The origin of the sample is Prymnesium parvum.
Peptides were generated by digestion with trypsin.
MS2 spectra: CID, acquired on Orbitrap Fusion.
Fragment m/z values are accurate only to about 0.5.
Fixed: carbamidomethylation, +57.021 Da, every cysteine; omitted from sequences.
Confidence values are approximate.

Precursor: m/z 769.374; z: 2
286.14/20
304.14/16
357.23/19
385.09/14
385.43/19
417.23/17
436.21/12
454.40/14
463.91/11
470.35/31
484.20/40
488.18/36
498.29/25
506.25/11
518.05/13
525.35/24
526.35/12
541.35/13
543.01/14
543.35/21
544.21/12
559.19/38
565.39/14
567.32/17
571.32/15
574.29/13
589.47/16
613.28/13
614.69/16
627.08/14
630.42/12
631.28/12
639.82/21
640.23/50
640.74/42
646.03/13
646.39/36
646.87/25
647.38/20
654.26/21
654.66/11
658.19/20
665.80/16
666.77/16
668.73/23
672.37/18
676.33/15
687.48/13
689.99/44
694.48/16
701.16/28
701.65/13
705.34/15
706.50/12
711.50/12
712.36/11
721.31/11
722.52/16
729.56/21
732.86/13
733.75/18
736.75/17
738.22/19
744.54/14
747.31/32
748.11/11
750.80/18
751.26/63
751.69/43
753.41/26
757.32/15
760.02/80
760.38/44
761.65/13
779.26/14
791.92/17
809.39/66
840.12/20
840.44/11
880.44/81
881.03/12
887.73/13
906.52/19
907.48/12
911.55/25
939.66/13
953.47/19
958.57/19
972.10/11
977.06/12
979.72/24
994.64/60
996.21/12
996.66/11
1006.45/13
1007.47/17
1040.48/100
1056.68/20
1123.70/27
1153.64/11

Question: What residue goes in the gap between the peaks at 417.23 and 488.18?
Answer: The gap comes to 70.95. The residue that fits is alanine (A), residue mass 71.04.

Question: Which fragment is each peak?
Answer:
y2+ 304.14
y3+ 417.23
y4+ 488.18
b6-H2O+ or y5-H2O+ 541.35
b6+ or y5+ 559.19
b7-H2O+ 640.23
y6+ 646.39
b7+ 658.19
precursor-H2O++ 760.02
y7+ 809.39
y8+ 880.44
y11+ 1123.70

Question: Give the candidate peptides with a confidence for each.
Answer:
1. ADIDGSVAYSAALER (high)

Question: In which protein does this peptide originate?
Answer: Arginosuccinase (AB1Y20_010245, A0AB34K6M7), residues 33 to 47.

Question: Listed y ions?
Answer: y2, y3, y4, y6, y7, y8 and y11.

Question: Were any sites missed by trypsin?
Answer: No site was missed.